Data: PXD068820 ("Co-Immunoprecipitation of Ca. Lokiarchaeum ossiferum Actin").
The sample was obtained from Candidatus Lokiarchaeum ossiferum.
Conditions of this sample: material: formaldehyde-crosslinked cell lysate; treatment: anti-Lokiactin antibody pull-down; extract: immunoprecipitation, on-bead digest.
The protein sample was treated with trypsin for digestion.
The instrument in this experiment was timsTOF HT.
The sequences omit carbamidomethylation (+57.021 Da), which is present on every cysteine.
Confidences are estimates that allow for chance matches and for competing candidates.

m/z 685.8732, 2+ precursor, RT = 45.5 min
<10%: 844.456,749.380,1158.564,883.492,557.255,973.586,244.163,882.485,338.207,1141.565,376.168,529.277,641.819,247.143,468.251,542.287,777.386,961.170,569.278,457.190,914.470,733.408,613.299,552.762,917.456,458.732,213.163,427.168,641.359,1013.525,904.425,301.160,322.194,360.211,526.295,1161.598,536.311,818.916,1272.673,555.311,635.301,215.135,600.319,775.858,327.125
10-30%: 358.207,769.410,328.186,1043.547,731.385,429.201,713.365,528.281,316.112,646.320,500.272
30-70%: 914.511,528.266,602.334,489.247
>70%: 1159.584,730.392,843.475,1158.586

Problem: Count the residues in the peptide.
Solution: 12 residues.

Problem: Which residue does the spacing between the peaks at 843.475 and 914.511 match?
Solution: The peaks are 71.036 apart, matching alanine (A) with residue mass 71.037.

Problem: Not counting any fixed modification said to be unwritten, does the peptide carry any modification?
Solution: No modification to report.

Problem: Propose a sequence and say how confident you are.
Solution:
#1 VIDEAIQLMNPK (prob. 99%)

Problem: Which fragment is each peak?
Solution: {"244.163": "y2", "358.207": "y3", "489.247": "y4", "602.334": "y5", "730.392": "y6", "843.475": "y7", "914.511": "y8", "1043.547": "y9", "1158.586": "y10", "213.163": "b2", "328.186": "b3", "528.266": "b5", "641.359": "b6", "769.410": "b7", "882.485": "b8", "1013.525": "b9", "713.365": "y6-NH3", "1141.565": "y10-NH3", "500.272": "a5", "316.112": "int DEA", "429.201": "int IDEA", "883.492": "b8 isotope", "1159.584": "y10 isotope"}

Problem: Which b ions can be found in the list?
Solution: b2, b3, b5, b6, b7, b8 and b9.

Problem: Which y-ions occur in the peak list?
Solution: y2, y3, y4, y5, y6, y7, y8, y9 and y10.